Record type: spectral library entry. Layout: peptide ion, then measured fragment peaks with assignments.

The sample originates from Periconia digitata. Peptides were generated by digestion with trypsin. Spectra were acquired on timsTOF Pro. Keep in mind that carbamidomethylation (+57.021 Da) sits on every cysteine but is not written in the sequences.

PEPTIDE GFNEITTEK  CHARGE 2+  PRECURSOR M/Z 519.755
370.655 = 3,
377.200 = 4 y3,
379.649 = 2,
399.699 = 4,
409.194 = 2 y7-NH3^2,
411.230 = 3,
448.186 = 6,
451.207 = 2,
459.224 = 2,
474.224 = 2,
478.247 = 19 y4,
491.242 = 2 y8^2,
516.239 = 3,
533.261 = 2,
553.261 = 3,
591.323 = 20 y5,
601.310 = 3,
645.290 = 2 b6-NH3,
688.307 = 2,
702.352 = 4 y6-H2O,
720.372 = 31 y6,
730.361 = 5,
744.352 = 3,
746.239 = 2,
746.338 = 2 b7-NH3,
775.317 = 3,
796.348 = 2,
799.375 = 10,
816.405 = 4 y7-H2O,
817.384 = 23 y7-NH3,
834.317 = 2,
834.412 = 100 y7,
839.435 = 2,
845.383 = 3,
857.392 = 2,
919.468 = 6,
940.523 = 7,
992.459 = 2,
1020.475 = 17,
1038.504 = 14 precursor
Conf.: very high

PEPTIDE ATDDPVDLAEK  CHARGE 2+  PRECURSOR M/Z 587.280
402.712 = 3,
403.141 = 9 b4,
460.267 = 12,
472.156 = 4,
476.221 = 3,
486.740 = 11,
509.287 = 6,
512.329 = 3,
528.672 = 3,
551.762 = 4 y10^2,
569.177 = 3,
569.275 = 3,
575.301 = 11 y5,
578.777 = 7 precursor-NH3^2,
625.319 = 4 int(PVDLAE),
674.378 = 8 y6,
700.315 = 4,
712.308 = 3,
733.380 = 5,
755.361 = 3,
771.420 = 100 y7,
789.412 = 5,
806.427 = 6,
809.371 = 4 b8-H2O,
839.232 = 5,
861.420 = 4,
886.454 = 39 y8,
896.512 = 3,
902.428 = 4,
919.494 = 3,
927.405 = 5,
973.548 = 4,
990.322 = 3,
1001.473 = 77 y9,
1011.478 = 4,
1016.595 = 32,
1093.556 = 4,
1102.524 = 6 y10,
1155.544 = 15,
1173.553 = 32 precursor
Conf.: very high